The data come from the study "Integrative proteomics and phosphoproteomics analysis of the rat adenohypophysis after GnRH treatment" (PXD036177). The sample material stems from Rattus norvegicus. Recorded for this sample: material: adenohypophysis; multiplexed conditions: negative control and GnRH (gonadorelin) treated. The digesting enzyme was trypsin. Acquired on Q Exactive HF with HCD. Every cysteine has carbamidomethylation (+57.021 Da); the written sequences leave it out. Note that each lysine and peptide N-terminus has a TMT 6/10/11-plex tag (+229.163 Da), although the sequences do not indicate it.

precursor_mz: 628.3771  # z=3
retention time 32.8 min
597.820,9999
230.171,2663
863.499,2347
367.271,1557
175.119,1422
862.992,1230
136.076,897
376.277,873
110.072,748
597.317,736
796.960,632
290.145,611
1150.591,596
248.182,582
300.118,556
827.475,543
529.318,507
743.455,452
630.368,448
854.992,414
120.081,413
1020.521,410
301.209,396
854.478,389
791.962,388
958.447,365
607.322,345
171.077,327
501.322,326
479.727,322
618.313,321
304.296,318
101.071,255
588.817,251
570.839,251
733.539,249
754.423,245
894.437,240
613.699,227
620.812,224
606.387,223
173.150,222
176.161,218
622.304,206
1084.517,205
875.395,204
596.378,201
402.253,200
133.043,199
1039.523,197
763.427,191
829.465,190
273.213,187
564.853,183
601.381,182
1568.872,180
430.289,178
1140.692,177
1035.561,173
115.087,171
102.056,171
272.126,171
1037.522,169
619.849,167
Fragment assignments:
376.28 y1
733.54 y2
367.27 y2(2+)
570.84 y5(2+)
791.96 y9(2+)
301.21 b1
402.25 b2
501.32 b3
630.37 b4
743.46 b5
1035.56 b7
1150.59 b8
754.42 b9(2+)
273.21 a1
102.06 imm(E)
136.08 imm(Y)
230.17 intact tag
Proposed sequence: ATVELYEDKK
Chance of being right: 0.99
Other possibilities: nothing close
Formula: C77[13C]12H146N15[15N]3O25
Bond coverage: 8 of 9
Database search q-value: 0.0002
Source protein: Protein-serine/threonine kinase (Pdk3, A6IPZ9)
Species: Rattus norvegicus
Neutral mass: 1882.109 Da
Residues whose order the peaks leave open: Y6-E7